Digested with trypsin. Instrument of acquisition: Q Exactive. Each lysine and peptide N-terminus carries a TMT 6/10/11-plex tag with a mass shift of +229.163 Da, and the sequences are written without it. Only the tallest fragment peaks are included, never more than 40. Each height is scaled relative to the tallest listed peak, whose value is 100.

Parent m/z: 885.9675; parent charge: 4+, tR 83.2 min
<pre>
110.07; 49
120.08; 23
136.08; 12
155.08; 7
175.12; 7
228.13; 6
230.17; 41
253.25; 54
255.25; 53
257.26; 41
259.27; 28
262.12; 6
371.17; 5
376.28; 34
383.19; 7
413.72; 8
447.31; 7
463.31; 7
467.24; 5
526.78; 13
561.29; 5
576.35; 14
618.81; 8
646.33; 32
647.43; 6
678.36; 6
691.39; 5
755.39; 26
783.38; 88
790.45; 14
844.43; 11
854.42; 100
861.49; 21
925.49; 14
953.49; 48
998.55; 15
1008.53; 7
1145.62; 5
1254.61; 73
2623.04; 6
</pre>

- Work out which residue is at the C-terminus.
  That is lysine (K).

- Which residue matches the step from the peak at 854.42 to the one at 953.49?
  The two peaks differ by 99.07; this matches valine (V), residue mass 99.07.

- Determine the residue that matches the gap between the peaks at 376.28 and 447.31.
  Difference 71.03, in line with alanine (A) (residue mass 71.04).

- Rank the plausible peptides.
  EEGTHAVVSDLINFLNASPTAFHAVDEAK
ID confidence: very high, 99%

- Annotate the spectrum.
  110.07 Imm-H
120.08 Imm-F
228.13 internal-IN
230.17 tag ion
262.12 internal-NF
376.28 y1
383.19 b5-H2O++
447.31 y2
526.78 b8++
561.29 b9-H2O++
576.35 y3
618.81 b10-H2O++
646.33 b4
691.39 y4
755.39 a5
783.38 b5
790.45 y5
854.42 b6
861.49 y6
925.49 a7
953.49 b7
998.55 y7
1145.62 y8
1254.61 b10

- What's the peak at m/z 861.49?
  The peak at m/z 861.49 is the ion y6, which here means the last 6 residues (AVDEAK), charge 1+.